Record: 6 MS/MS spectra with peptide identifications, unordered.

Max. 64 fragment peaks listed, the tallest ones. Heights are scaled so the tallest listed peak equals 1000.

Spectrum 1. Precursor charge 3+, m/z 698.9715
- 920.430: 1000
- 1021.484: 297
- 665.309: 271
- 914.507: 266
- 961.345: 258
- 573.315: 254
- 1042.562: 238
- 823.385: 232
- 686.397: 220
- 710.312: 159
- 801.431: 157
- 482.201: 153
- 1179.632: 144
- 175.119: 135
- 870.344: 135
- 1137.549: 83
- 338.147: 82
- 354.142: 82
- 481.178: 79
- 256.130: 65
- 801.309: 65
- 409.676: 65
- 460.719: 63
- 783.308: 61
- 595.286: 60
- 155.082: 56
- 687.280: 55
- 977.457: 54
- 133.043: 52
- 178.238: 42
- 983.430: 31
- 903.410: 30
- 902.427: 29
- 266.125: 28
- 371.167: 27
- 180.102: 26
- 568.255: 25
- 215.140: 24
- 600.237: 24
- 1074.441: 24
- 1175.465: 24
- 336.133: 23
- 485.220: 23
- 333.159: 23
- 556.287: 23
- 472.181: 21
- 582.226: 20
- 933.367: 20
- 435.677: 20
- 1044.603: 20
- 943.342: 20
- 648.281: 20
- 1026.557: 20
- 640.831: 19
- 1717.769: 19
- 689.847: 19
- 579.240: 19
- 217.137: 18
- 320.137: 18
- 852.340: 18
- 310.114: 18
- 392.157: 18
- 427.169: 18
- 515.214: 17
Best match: EAHFDSNC(+57.02)ITPGTPFMDR [99%]
Elemental formula: C89H131N25O30S2
Calculated monoisotopic mass: 2093.8935 Da
Bonds covered: 13 of 17
Matched peaks:
133.043: C(cam) immonium
155.082: int(PG)
175.119: y1
215.140: int(IT)
256.130: int(TPG)
320.137: b3-H2O
333.159: y5^2
338.147: b3
392.157: b7-H2O^2
460.719: y8^2
472.181: b8-H2O^2
481.178: b8^2
485.220: b4
568.255: y4
579.240: b10-H2O^2
582.226: b5-H2O
600.237: b5
648.281: y5-NH3
665.309: y5
687.280: b6
783.308: b7-H2O
801.309: b7
823.385: y7
902.427: y8-H2O
903.410: y8-NH3
920.430: y8
943.342: b8-H2O
961.345: b8
983.430: y17^2
1021.484: y9
1074.441: b9
1175.465: b10

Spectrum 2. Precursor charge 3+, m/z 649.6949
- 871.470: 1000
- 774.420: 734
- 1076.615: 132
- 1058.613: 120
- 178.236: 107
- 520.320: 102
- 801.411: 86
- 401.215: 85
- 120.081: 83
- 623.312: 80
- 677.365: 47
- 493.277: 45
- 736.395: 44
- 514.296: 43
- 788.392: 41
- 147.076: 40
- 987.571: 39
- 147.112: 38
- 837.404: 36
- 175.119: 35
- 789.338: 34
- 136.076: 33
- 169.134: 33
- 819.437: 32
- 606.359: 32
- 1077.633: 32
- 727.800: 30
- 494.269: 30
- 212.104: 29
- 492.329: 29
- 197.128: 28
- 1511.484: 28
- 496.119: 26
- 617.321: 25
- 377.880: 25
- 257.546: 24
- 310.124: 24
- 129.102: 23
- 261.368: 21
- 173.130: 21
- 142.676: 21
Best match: LGVLHPLSTSAPPYLPER [90%]
Elemental formula: C90H143N23O25
Calculated monoisotopic mass: 1946.0625 Da
Bonds covered: 7 of 17
Matched peaks:
136.076: Y immonium
175.119: y1
401.215: y3
492.329: a5
514.296: y4
520.320: b5
677.365: y5
774.420: y6
871.470: y7
987.571: b10-H2O
1058.613: b11-H2O
1076.615: b11

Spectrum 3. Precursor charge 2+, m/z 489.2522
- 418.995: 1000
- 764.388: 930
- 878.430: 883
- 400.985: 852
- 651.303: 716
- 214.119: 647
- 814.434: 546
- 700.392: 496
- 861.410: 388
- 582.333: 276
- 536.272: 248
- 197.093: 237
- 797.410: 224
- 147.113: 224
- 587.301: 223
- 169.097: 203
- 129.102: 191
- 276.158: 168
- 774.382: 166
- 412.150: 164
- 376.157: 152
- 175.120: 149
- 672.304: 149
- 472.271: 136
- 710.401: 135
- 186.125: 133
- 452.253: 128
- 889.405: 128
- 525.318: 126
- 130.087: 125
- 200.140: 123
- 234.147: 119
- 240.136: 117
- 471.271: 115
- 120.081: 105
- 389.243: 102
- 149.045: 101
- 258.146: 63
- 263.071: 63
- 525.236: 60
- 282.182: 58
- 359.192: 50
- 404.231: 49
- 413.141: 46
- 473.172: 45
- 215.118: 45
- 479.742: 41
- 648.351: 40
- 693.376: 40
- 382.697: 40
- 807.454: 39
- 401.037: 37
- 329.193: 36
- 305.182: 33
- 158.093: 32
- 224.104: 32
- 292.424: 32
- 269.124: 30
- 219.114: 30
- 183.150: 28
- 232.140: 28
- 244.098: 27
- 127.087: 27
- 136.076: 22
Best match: VNIDM(+15.99)IEK [99%]
Elemental formula: C41H72N10O15S
Calculated monoisotopic mass: 976.4899 Da
Bonds covered: 7 of 7
Organism: Trichoplusia ni
Matched peaks:
129.102: y1-H2O
130.087: y1-NH3
147.113: y1
186.125: a2
197.093: b2-NH3
214.119: b2
258.146: y2-H2O
263.071: int(DM(+15.99))
276.158: y2
376.157: int(IDM(+15.99))
382.697: y6^2
389.243: y3
536.272: y4
587.301: y5-CH4SO
651.303: y5
700.392: y6-CH4SO
764.388: y6
814.434: y7-CH4SO
861.410: y7-NH3
878.430: y7

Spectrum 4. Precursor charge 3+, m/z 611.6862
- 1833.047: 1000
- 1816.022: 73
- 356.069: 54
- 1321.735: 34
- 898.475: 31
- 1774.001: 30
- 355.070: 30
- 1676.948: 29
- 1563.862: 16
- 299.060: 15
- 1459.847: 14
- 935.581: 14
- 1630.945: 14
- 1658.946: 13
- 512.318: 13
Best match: RLLELGPRPEVAQQAR [90%]
Elemental formula: C79H137N27O23
Calculated monoisotopic mass: 1832.0381 Da
Bonds covered: 6 of 15
Matched peaks:
512.318: b4
898.475: y8
935.581: b8
1321.735: y12
1459.847: b13
1563.862: y14
1630.945: a15
1658.946: b15
1676.948: y15
1833.047: precursor

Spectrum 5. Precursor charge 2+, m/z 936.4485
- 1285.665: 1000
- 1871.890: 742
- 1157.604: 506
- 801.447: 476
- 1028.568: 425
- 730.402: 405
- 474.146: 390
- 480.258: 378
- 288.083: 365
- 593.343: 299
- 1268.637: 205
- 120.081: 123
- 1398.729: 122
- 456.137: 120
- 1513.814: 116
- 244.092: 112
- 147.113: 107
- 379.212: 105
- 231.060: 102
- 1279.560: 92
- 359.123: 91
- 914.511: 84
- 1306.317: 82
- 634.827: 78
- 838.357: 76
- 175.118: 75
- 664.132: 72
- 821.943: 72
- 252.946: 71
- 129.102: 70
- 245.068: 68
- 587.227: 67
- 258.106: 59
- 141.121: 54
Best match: DDGADIQENLAHITGFR [99%]
Elemental formula: C79H122N24O29
Calculated monoisotopic mass: 1870.8810 Da
Bonds covered: 14 of 16
Organism: Trichoplusia ni
Matched peaks:
120.081: F immonium
175.118: y1
231.060: b2
244.092: int(EN)
288.083: b3
359.123: b4
379.212: y3
456.137: b5-H2O
474.146: b5
480.258: y4
587.227: b6
593.343: y5
634.827: y11-NH3^2
730.402: y6
801.447: y7
914.511: y8
1028.568: y9
1157.604: y10
1268.637: y11-NH3
1279.560: b12
1285.665: y11
1398.729: y12
1871.890: precursor

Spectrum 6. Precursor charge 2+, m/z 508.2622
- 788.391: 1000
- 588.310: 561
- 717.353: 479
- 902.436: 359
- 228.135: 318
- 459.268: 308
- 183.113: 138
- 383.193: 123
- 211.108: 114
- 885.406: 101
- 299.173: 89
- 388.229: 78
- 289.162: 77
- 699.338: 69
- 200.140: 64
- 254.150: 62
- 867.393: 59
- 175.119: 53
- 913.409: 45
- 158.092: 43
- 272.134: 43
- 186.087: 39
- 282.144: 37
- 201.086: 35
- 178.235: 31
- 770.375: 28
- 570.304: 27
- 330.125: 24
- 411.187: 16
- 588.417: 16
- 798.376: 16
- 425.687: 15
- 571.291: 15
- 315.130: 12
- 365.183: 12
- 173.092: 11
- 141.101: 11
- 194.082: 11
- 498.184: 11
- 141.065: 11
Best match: LNAEEAVNR [99%]
Elemental formula: C41H70N14O16
Calculated monoisotopic mass: 1014.5094 Da
Bonds covered: 8 of 8
Organism: Trichoplusia ni
Matched peaks:
158.092: y1-NH3
173.092: int(AE-CO)
175.119: y1
186.087: int(NA)
200.140: a2
201.086: int(AE)
211.108: b2-NH3
228.135: b2
272.134: y2-NH3
282.144: b3-NH3
289.162: y2
299.173: b3
315.130: int(NAE)
388.229: y3
411.187: b4-NH3
459.268: y4
570.304: y5-H2O
588.310: y5
699.338: y6-H2O
717.353: y6
770.375: y7-H2O
788.391: y7
885.406: y8-NH3
902.436: y8

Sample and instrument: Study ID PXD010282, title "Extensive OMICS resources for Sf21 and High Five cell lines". Species listed for the study: Spodoptera frugiperda and Trichoplusia ni. Proteins were proteolysed with trypsin. Charge deconvolution was applied to those fragments whose charge was readable.